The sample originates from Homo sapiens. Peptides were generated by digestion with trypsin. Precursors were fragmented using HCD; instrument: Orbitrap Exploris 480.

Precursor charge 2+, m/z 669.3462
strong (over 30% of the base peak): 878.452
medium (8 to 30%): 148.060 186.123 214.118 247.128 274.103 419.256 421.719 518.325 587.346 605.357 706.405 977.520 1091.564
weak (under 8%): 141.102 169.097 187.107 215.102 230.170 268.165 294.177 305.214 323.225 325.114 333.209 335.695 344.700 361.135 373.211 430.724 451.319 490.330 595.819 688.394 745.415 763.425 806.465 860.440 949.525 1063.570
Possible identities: {"(+304.21)-NVSTGDVNVE": "almost certain, 99%"}
Mods: a TMTpro tag on the N-terminus | Elemental formula: C49[13C]7H93N13[15N]2O22 | Precursor mass error: -1.2 ppm | Intensity explained: 84% | Source protein: Keratin, type I cytoskeletal 10 (KRT10, P13645) | Position in protein: 296-305 | Order taken from the database: none
Fragment annotation: 148.06 = y1; 169.10 = internal VS-H2O; 186.12 = internal VN-CO; 187.11 = internal VS; 214.12 = internal VN; 215.10 = internal DV; 247.13 = y2; 274.10 = internal TGD; 305.21 = whole tag; 361.14 = internal STGD; 419.26 = b1; 490.33 = a2; 518.33 = b2; 587.35 = b3-H2O; 605.36 = b3; 688.39 = b4-H2O; 706.41 = b4; 745.42 = b5-H2O; 763.43 = b5; 860.44 = b6-H2O; 878.45 = b6; 949.53 = a7; 977.52 = b7; 1063.57 = a8; 1091.56 = b8